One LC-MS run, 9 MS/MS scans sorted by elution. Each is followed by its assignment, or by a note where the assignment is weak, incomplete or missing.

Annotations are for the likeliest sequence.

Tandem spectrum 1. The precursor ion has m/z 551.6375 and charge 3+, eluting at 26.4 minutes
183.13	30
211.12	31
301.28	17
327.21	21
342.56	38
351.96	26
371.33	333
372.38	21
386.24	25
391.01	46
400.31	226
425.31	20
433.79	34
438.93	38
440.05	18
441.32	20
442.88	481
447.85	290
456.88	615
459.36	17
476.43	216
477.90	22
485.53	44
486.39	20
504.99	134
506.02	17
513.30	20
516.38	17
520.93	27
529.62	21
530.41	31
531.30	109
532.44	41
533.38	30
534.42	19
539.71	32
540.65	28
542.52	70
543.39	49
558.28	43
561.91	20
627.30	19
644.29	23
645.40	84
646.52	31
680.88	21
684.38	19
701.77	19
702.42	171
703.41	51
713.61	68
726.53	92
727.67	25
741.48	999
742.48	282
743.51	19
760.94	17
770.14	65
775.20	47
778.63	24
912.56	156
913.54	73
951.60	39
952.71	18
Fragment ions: 531.30: y(4), 741.48: y(6) +PL, 371.33: y(6)^2, 951.60: y(8) +PI, 476.43: y(8)^2, 504.99: y(9)^2 +G, 558.28: b(6), 645.40: b(7) +S, 702.42: b(8) +G, 351.96: b(8)^2, 400.31: b(9)^2 +P, 912.56: b(10) +I, 456.88: b(10)^2, 447.85: b(10)-18^2, 532.44: y(4) iso1, 646.52: b(7) iso1, 703.41: b(8) iso1, 742.48: y(6) iso1, 913.54: b(10) iso1, 952.71: y(8) iso1
Peptide candidates:
  RSGASVSGPIPLPTE[Carbamidomethyl]K (70%)

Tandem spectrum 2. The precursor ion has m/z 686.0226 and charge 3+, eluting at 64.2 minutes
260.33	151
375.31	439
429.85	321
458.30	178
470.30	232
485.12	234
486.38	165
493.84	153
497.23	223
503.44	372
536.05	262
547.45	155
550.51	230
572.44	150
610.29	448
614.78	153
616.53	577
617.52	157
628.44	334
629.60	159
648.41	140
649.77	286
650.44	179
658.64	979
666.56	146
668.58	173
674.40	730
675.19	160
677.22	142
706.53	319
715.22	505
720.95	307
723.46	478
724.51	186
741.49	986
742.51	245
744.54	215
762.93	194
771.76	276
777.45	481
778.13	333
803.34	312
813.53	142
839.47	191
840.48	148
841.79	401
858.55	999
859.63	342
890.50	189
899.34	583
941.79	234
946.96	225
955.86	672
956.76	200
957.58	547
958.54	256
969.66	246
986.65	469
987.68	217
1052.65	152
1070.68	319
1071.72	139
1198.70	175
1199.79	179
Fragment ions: 260.33: y(2) +LK, 375.31: y(3) +N[Deamidated], 503.44: y(4) +Q, 616.53: y(5) +L, 744.54: y(6) +Q, 858.55: y(7) +N, 429.85: y(7)^2, 986.65: y(8) +Q, 493.84: y(8)^2, 550.51: y(9)^2 +I, 658.64: y(11)^2 +SE, 715.22: y(12)^2 +I, 771.76: y(13)^2 +I, 628.44: b(6), 741.49: b(7) +I, 957.58: b(9) +SE, 1070.68: b(10) +I, 536.05: b(10)^2, 1198.70: b(11) +Q, 720.95: b(13)^2 +NQ, 777.45: b(14)^2 +L, 841.79: b(15)^2 +Q, 899.34: b(16)^2 +N[Deamidated], 955.86: b(17)^2 +L, 486.38: y(4)-17, 969.66: y(8)-17, 497.23: b(5)-18, 723.46: b(7)-18, 470.30: b(9)-18^2, 1052.65: b(10)-18, 617.52: y(5) iso1, 629.60: b(6) iso1, 742.51: b(7) iso1, 859.63: y(7) iso1, 958.54: b(9) iso1, 987.68: y(8) iso1, 1071.72: b(10) iso1
Peptide candidates:
  EGAEQIISEIQNQLQN[Deamidated]LK (75%)
  EGAEQIISEIQNQLQ[Deamidated]NLK (25%)
The fragments leave the site open.

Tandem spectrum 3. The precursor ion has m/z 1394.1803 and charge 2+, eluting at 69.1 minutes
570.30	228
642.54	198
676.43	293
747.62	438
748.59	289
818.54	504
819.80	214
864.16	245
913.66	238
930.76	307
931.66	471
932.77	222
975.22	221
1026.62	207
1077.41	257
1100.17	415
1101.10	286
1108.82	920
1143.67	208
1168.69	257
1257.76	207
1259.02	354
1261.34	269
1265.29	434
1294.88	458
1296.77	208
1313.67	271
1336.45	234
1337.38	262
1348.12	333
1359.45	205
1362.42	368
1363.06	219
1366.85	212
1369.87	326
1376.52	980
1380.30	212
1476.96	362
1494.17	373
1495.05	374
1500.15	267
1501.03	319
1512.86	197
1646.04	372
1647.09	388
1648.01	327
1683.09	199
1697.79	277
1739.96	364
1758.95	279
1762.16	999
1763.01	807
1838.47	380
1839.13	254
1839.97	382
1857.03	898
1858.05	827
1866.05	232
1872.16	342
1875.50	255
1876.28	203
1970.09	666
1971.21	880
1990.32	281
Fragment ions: 676.43: y(6), 747.62: y(7) +A, 818.54: y(8) +A, 931.66: y(9) +L, 1259.02: y(12) +DLV, 1500.15: y(14) +LQ, 1647.09: y(15) +M[Oxidation], 1762.16: y(16) +D, 1990.32: y(18) +DI, 1108.82: y(20)^2 +PE, 1265.29: y(23)^2 +VVD, 1026.62: b(9), 1857.03: b(16), 1970.09: b(17) +L, 1512.86: b(13)-17, 1739.96: b(15)-18, 1839.97: b(16)-17, 913.66: y(9)-18 or b(8), 932.77: y(9) iso1, 1648.01: y(15) iso1, 1763.01: y(16) iso1, 1858.05: b(16) iso1, 1971.21: b(17) iso1
Peptide candidates:
  EEVVDPEDIDM[Oxidation]LQDLVLAATN[Deamidated]EALK (90%)
Calculated mass: 2786.3419 Da; Share of listed intensity explained: 48%

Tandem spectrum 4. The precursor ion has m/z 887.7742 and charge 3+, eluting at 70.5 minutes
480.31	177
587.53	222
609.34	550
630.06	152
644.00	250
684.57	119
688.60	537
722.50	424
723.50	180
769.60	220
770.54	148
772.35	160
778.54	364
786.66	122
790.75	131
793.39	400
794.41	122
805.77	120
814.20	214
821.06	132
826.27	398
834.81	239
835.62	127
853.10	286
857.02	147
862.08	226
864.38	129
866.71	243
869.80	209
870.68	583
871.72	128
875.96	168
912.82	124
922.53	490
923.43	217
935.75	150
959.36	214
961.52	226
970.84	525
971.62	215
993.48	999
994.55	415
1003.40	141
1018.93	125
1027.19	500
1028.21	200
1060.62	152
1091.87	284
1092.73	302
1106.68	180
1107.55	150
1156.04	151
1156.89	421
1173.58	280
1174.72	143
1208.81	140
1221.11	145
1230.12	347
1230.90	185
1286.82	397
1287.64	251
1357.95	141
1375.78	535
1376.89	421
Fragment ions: 480.31: y(3) +E[Carbamidomethyl]FK, 609.34: y(4) +E, 722.50: y(5) +L, 793.39: y(6) +A, 922.53: y(7) +E, 993.48: y(8) +A, 1106.68: y(9) +L, 1375.78: y(12) +PAT, 688.60: y(12)^2, 959.36: b(8), 1173.58: b(10) +VD, 587.53: b(10)^2, 644.00: b(11)^2 +L, 778.54: b(14)^2 +PAT, 870.68: b(16)^2 +LA, 970.84: b(18)^2 +EA, 1027.19: b(19)^2 +L, 1091.87: b(20)^2 +E, 772.35: b(6)-17, 769.60: b(14)-18^2, 961.52: b(18)-18^2, 723.50: y(5) iso1, 794.41: y(6) iso1, 923.43: y(7) iso1, 994.55: y(8) iso1, 1107.55: y(9) iso1, 1174.72: b(10) iso1, 1376.89: y(12) iso1
Peptide candidates:
  EERMENGIVDLPATLAEALEE[Carbamidomethyl]FK (25%)
  EERMENGIVDLPATLAEALE[Carbamidomethyl]EFK (10%)
The fragments leave the site open.

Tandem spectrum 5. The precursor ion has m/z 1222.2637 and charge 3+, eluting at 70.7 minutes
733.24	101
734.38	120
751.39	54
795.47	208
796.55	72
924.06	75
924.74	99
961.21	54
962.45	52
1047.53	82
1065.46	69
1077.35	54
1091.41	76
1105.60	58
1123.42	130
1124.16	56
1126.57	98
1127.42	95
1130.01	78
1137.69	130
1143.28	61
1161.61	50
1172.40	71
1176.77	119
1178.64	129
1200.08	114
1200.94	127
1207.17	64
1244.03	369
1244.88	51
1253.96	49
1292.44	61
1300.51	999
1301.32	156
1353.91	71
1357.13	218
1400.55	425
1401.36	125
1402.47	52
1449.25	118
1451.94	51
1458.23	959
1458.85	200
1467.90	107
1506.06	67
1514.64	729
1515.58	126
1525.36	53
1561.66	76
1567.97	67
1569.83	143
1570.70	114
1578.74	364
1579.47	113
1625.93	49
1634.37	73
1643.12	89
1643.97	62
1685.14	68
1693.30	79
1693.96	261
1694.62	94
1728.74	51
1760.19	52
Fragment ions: 795.47: y(7), 924.74: y(8) +E, 1137.69: y(10) +NV, 1353.91: y(12) +TD, 1467.90: y(13) +N, 734.38: y(13)^2, 1200.94: y(21)^2, 1244.03: y(22)^2 +S, 1300.51: y(23)^2 +I, 1357.13: y(24)^2 +I, 1400.55: y(25)^2 +S, 1458.23: y(26)^2 +D, 1514.64: y(27)^2 +L, 1578.74: y(28)^2 +Q, 1643.12: y(29)^2 +E, 1693.96: y(30)^2 +T, 1065.46: b(9), 1178.64: b(10) +I, 1207.17: b(21)^2, 1760.19: b(31)^2, 1449.25: y(26)-18^2, 1569.83: y(28)-18^2, 1634.37: y(29)-18^2, 1047.53: b(9)-18, 1161.61: b(10)-17, 796.55: y(7) iso1
Peptide candidates:
  MFTEQLDSIISFAEELN[Deamidated]EVNTDNVEPTTHVLK (70%)
  MFTEQLDSIISFAEELNEVN[Deamidated]TDNVEPTTHVLK (15%)
The fragments leave the site open.

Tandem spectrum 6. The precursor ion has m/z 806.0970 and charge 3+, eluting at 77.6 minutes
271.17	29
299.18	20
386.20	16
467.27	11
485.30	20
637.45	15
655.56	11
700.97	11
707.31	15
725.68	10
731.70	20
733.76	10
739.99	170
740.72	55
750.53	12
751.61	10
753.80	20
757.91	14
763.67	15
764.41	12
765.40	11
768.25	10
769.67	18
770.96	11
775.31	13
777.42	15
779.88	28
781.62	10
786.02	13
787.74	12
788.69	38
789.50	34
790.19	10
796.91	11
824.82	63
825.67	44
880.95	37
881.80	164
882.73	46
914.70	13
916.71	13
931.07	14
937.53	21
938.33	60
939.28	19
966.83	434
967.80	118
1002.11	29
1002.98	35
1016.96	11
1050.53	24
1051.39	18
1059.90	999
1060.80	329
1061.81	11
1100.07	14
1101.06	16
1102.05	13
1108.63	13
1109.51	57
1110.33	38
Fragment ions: 753.80: y(13)^2, 824.82: y(15)^2 +AA, 881.80: y(16)^2 +L, 938.33: y(17)^2 +L, 966.83: y(18)^2 +G, 1002.11: y(19)^2 +A, 1059.90: y(20)^2 +N[Deamidated], 739.99: y(21)^3 +V, 299.18: b(4), 1050.53: y(20)-18^2, 271.17: a(4)
Peptide candidates:
  AGAVN[Deamidated]AGLLAAQ[Deamidated]ILSAFDEDLARK (85%)
Calculated mass: 2415.2646 Da; Share of listed intensity explained: 59%

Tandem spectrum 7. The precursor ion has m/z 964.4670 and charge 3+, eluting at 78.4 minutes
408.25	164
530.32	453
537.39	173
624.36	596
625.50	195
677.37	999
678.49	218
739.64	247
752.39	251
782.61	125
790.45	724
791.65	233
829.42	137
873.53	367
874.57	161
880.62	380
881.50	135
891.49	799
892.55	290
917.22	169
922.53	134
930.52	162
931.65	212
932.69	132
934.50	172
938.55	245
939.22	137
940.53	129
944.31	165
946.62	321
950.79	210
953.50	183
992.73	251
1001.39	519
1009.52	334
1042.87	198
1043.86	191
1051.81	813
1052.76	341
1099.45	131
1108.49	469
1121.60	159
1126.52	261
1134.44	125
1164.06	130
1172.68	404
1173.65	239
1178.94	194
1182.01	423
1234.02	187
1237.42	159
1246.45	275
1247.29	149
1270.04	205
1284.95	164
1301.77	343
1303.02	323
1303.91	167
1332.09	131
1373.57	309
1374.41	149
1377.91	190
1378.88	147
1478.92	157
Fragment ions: 408.25: y(3) +NFK, 537.39: y(4) +E, 624.36: y(5) +S, 752.39: y(6) +Q, 880.62: y(7) +Q, 1009.52: y(8) +E, 1172.68: y(9) +Y, 1301.77: y(10) +E, 1001.39: y(17)^2, 1051.81: y(18)^2 +T, 1108.49: y(19)^2 +I, 1182.01: y(20)^2 +F, 1246.45: y(21)^2 +E, 530.32: b(4), 677.37: b(5) +F, 790.45: b(6) +I, 891.49: b(7) +T, 739.64: b(13)^2, 1373.57: b(23)^2, 873.53: b(7)-18, 625.50: y(5) iso1, 678.49: b(5) iso1, 791.65: b(6) iso1, 874.57: b(7)-18 iso1, 881.50: y(7) iso1, 892.55: b(7) iso1, 1173.65: y(9) iso1
Peptide candidates:
  [Delta:H(2)C(2)]-FNIEFITPVDGAFLEYEQQSENFK (90%)
Calculated mass: 2890.3701 Da; Share of listed intensity explained: 61%

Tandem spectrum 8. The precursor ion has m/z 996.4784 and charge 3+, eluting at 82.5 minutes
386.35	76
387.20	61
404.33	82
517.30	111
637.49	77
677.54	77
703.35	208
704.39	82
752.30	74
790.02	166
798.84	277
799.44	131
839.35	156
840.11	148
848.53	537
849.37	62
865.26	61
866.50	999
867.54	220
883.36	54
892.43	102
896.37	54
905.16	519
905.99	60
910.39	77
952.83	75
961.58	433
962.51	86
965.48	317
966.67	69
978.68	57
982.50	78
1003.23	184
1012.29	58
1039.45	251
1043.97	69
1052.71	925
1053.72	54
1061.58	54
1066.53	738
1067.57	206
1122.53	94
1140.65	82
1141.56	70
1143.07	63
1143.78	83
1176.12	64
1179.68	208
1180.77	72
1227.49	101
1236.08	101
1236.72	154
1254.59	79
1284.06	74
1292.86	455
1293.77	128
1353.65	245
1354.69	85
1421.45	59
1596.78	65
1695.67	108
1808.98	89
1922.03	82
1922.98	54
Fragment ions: 404.33: y(3) +QEK, 517.30: y(4) +L, 703.35: y(6) +DA, 866.50: y(7) +Y, 965.48: y(8) +V, 1066.53: y(9) +T, 1179.68: y(10) +I, 1176.12: y(21)^2, 752.30: b(6), 839.35: b(7) +S, 910.39: b(8) +A, 1039.45: b(9) +E, 1254.59: b(11) +TN, 1353.65: b(12) +V, 1596.78: b(14) +NE, 798.84: b(14)^2, 1695.67: b(15) +V, 848.53: b(15)^2, 905.16: b(16)^2 +L, 1922.03: b(17) +I, 961.58: b(17)^2, 1061.58: b(19)^2 +TV, 1143.07: b(20)^2 +Y, 1236.08: b(22)^2 +DA, 1421.45: b(25)^2 +LQE, 386.35: y(3)-18, 892.43: b(8)-18, 1122.53: b(10)-18, 790.02: b(14)-18^2, 1003.23: b(18)-18^2, 1052.71: b(19)-18^2, 1292.86: b(23)^2 or y(11), 704.39: y(6) iso1, 966.67: y(8) iso1, 1067.57: y(9) iso1, 1180.77: y(10) iso1, 1354.69: b(12) iso1, 1922.98: b(17) iso1
Peptide candidates:
  [Delta:H(2)C(2)]-FNFSDDSAETNVNEVLITVYDALQEK (80%)

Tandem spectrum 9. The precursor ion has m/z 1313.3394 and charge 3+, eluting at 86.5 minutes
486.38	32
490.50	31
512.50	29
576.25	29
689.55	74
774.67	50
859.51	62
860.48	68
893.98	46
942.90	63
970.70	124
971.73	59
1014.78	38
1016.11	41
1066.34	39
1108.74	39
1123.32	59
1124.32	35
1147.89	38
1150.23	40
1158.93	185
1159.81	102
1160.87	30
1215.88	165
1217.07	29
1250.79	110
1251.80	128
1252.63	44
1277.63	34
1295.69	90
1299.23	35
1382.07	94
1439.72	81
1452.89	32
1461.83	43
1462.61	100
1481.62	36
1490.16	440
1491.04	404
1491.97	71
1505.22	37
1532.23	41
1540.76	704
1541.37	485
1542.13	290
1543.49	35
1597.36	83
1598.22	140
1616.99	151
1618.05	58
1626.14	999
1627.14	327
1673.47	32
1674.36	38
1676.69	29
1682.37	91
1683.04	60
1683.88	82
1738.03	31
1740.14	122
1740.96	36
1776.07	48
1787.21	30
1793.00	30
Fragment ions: 970.70: y(9), 1123.32: y(22)^2, 1158.93: y(23)^2 +A, 1250.79: y(25)^2 +AI, 1490.16: y(29)^2, 1540.76: y(30)^2 +T, 576.25: b(5), 689.55: b(6) +I, 859.51: b(8) +GI, 971.73: y(9) iso1
Peptide candidates:
  FLEADIGITGC[Carbamidomethyl]NFAIADTGSVSLVTNEGN[Deamidated]GRLVSTLPK (75%)
  FLEADIGITGC[Carbamidomethyl]NFAIADTGSVSLVTN[Deamidated]EGNGRLVSTLPK (10%)
The fragments leave the site open.

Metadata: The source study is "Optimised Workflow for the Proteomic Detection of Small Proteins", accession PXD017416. The sample was prepared from Bacillus subtilis subsp. subtilis str. 168. Sample details: strain: 168 trp+; material: cells (intracellular proteins); extract: Lys-C digest; method: LTQ Orbitrap Elite, CID. Fragmentation was done with CID. Fragment m/z values are accurate only to about 0.5.